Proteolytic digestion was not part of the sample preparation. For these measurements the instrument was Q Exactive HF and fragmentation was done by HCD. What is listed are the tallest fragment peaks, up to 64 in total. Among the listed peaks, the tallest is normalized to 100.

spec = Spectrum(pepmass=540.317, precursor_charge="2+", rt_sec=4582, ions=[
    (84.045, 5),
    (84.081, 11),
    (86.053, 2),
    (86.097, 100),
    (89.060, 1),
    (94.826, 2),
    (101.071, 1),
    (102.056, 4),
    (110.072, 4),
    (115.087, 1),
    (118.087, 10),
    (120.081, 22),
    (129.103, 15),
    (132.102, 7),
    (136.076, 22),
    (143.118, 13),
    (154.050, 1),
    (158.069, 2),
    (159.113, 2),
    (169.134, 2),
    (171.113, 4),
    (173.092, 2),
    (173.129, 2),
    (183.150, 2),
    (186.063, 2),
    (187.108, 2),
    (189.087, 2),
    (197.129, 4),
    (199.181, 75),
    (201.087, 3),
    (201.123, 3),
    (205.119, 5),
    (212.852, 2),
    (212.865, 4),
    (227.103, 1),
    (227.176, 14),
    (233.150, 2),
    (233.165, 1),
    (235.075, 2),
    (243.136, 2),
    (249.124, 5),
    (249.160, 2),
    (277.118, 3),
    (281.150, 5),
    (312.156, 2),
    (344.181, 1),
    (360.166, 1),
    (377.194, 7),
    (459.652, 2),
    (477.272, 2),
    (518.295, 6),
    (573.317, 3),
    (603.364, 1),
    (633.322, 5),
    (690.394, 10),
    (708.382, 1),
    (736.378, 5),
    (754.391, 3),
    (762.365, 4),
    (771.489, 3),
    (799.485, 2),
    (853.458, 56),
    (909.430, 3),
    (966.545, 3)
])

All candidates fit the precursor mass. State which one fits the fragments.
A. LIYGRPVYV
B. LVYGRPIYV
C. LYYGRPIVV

A
Per candidate, the matched b and y ions number 9 for A, 4 for B and 2 for C.

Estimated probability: 99%
Fragment assignments: {"118.087": "y_1", "281.150": "y_2", "477.272": "y_4", "690.394": "y_6", "853.458": "y_7", "966.545": "y_8", "227.176": "b_2", "603.364": "b_5", "799.485": "b_7", "199.181": "a_2", "771.489": "a_7", "169.134": "int PV-28", "197.129": "int PV", "377.194": "int YGR", "86.097": "imm. L/I", "136.076": "imm. Y"}